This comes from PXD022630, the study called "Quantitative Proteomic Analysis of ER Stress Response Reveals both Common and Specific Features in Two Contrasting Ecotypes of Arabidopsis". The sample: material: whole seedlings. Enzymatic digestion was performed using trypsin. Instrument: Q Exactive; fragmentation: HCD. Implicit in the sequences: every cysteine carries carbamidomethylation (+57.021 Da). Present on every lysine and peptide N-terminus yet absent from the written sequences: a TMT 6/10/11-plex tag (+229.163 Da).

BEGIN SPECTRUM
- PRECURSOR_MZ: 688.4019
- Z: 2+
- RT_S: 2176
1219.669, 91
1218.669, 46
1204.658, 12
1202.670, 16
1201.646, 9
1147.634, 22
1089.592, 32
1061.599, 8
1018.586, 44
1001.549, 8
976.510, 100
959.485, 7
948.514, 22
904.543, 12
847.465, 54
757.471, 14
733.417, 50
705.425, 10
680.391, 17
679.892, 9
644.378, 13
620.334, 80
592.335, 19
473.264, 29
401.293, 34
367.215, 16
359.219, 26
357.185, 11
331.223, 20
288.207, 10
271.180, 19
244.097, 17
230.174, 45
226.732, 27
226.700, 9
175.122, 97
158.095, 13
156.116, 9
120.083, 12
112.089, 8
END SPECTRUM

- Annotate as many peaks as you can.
  175.12 y1
288.21 y2
401.29 y3
644.38 y5
757.47 y6
847.47 b5
158.10 y1-NH3
271.18 y2-NH3
679.89 precursor-NH3++
357.19 int(LDQ)
112.09 R-NH3 immonium
230.17 tag ion

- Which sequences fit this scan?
  1. M(ox)LELDQILR 99%